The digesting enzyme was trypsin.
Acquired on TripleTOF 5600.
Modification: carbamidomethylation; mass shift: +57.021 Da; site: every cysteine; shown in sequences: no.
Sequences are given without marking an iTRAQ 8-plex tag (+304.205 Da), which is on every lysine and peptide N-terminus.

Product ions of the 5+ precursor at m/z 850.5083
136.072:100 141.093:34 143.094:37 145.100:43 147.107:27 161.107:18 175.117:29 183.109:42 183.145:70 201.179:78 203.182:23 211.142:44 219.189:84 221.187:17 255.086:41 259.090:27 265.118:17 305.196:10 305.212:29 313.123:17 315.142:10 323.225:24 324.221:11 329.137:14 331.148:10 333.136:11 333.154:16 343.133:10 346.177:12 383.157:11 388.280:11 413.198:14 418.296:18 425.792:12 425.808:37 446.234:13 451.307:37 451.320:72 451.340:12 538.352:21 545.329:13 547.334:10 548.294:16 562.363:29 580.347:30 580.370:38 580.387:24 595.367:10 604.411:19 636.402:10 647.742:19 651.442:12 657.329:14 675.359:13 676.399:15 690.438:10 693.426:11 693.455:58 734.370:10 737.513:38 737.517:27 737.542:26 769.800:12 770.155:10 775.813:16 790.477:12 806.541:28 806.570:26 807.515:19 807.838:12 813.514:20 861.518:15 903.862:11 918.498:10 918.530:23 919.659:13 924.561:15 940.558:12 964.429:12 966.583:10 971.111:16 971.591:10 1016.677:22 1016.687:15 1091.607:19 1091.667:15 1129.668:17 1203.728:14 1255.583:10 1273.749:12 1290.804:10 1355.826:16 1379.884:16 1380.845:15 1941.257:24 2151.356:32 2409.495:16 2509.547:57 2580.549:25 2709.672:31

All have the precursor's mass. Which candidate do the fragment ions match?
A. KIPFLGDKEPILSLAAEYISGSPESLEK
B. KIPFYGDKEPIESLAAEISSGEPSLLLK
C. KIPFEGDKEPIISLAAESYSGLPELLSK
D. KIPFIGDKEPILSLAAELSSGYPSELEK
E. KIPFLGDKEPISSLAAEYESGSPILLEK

E fits best. For the b and y ions, the match counts are 10 for A, 4 for B, 5 for C, 10 for D and 16 for E.

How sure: 99%
Identified fragments: y1 = 451.320, y2 = 580.370, y3 = 693.455, y4 = 806.541, y6 = 1016.677, b1 = 737.513, b2^2 = 425.808, b5^2 = 604.411, b7 = 1379.884, b7^2 = 690.438, b9^2 = 971.111, b9^3 = 647.742, b11 = 2151.356, b13^3 = 775.813, b14^3 = 813.514, b15 = 2509.547, b16 = 2580.549, b16^2 = 1290.804, b17 = 2709.672, y2-H2O = 562.363, y5-H2O^2 = 451.307, a3 = 919.659